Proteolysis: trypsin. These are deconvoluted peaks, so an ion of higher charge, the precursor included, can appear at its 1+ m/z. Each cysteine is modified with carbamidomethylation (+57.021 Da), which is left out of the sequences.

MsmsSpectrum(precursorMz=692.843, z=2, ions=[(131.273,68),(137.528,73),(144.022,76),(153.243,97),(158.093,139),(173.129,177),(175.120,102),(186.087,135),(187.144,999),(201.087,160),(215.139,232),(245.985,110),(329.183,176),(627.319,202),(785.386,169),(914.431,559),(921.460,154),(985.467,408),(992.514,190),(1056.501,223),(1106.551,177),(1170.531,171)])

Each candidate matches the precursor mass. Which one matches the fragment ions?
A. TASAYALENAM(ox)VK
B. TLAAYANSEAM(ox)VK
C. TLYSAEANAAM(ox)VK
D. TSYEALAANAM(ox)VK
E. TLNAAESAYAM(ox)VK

Option E: TLNAAESAYAM(ox)VK. b and y ions with a match: 0 for A, 2 for B, 2 for C, 0 for D and 8 for E.

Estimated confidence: 0.99
Ion assignments: 627.32 (y5) | 785.39 (y7) | 914.43 (y8) | 985.47 (y9) | 1056.50 (y10) | 1170.53 (y11) | 215.14 (b2) | 329.18 (b3) | 1106.55 (y11-64) | 187.14 (a2) | 158.09 (internal NA-28) | 186.09 (internal NA) | 201.09 (internal AE)